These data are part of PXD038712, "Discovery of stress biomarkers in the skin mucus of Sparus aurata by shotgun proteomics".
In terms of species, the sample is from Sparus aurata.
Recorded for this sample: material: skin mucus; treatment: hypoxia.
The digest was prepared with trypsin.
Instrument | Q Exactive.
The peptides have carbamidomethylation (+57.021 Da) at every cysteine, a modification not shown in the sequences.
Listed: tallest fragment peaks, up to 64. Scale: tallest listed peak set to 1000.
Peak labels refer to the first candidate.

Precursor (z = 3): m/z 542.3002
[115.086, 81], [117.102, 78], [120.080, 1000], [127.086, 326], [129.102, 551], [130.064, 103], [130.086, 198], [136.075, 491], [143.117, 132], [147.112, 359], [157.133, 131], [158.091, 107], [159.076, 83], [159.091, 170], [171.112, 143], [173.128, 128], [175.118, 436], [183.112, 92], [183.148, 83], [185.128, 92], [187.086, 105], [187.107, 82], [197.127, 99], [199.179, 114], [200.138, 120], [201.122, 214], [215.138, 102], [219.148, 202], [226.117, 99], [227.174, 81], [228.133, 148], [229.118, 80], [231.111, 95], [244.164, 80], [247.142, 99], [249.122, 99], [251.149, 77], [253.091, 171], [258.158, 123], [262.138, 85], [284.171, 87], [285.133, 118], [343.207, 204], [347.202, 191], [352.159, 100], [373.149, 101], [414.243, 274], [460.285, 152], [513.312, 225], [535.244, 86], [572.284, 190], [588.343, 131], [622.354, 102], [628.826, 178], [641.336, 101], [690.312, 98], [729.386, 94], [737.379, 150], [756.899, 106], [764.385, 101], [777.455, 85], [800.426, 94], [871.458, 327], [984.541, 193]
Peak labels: y1 at 175.12, y3 at 343.21, y4 at 414.24, y5 at 513.31, y7 at 729.39, y8 at 800.43, y9 at 871.46, y10 at 984.54, b2 at 171.11, b6 at 641.34, y1-NH3 at 158.09, a2 at 143.12, imm. F at 120.08
Ranking:
1. IGSVFHIAASEVAPAR [99%]
Molecular formula: C73H117N21O21 | Calculated mass: 1623.8733 Da | Precursor error: +3.4 ppm | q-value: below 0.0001 | Protein: ARF guanine nucleotide exchange factor 2 (ARFGEF2, A0A671WX18) | Protein's organism: Sparus aurata | Observed mass: 1623.879 Da | Order taken from the database: I1-G2, S3-H6, S10-E11, P14-A15